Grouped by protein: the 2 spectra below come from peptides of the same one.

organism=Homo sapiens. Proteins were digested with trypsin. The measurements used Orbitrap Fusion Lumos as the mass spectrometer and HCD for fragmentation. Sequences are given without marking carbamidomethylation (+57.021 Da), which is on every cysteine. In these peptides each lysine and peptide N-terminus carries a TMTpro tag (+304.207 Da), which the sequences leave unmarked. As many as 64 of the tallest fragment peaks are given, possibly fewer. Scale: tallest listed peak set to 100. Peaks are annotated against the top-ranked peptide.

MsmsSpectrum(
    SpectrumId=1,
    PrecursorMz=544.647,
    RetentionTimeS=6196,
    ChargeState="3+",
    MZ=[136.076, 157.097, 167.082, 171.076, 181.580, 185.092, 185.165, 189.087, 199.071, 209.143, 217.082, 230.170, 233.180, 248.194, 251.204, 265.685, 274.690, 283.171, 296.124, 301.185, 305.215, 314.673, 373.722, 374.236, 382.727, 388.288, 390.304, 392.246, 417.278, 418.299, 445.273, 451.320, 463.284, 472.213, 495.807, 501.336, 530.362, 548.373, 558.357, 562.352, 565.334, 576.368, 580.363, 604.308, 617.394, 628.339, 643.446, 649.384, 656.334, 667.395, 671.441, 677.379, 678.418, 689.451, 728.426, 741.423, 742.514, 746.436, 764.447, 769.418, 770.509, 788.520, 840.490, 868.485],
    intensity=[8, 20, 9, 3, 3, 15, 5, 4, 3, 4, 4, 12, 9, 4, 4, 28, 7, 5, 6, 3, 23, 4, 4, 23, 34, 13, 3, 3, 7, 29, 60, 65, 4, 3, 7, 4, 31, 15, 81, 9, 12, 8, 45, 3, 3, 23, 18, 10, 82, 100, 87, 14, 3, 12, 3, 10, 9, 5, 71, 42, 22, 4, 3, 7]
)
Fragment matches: y1 = 451.320; y2 = 580.363; y3 = 667.395; y4 = 764.447; y4++ = 382.727; b1 = 472.213; b3 = 656.334; b4 = 769.418; b5 = 868.485; y2-H2O = 562.352; y3-H2O = 649.384; y4-H2O = 746.436; y4-H2O++ = 373.722; b2-H3PO4 = 445.273; b3-H3PO4 = 558.357; b4-H3PO4 = 671.441; b5-H3PO4 = 770.509; a3 = 628.339; a4 = 741.423; a5 = 840.490; int PS-CO = 157.097; int PS-H2O = 167.082; int PS = 185.092; int SE-CO = 189.087; int SE-H2O = 199.071; int SE = 217.082; cleaved tag = 305.215
Top hit: S(+79.97)AILVPSEK
Certainty: 99%

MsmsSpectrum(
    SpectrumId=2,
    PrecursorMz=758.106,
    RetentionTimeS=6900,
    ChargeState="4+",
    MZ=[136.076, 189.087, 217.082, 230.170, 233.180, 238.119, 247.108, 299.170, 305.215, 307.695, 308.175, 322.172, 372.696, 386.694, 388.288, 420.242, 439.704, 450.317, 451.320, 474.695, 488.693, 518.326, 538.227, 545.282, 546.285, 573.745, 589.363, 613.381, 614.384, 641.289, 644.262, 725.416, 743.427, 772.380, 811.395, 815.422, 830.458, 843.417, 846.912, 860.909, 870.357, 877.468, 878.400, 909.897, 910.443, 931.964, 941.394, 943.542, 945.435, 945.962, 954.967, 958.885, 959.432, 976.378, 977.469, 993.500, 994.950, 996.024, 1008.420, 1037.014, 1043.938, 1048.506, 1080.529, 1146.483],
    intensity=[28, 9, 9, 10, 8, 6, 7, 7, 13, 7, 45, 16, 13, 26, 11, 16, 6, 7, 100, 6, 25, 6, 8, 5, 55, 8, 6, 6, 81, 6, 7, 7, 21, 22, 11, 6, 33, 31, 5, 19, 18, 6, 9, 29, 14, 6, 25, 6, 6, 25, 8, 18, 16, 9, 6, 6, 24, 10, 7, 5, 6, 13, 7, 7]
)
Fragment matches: y1 = 451.320; y2 = 614.384; y2++ = 307.695; y3 = 743.427; y4 = 830.458; y5 = 943.542; y12++ = 877.468; y16++ = 1080.529; b1 = 420.242; b3 = 644.262; b5 = 870.357; b6 = 941.394; b14++ = 958.885; b15++ = 1008.420; b16++ = 1043.938; y3-H2O = 725.416; y15-H3PO4++ = 996.024; b3-H3PO4 = 546.285; b5-H3PO4 = 772.380; b6-H3PO4 = 843.417; b14-H3PO4++ = 909.897; b15-H3PO4++ = 959.432; b16-H3PO4++ = 994.950; int SE-CO = 189.087; int SE = 217.082; int PEREE = 641.289; imm Y = 136.076; cleaved tag = 305.215
Top hit: DGS(+79.97)PEAPAS(+79.97)PEREEVALSEYK
Certainty: 99%

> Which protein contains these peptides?
Microtubule-associated protein 2 (MAP2, P11137).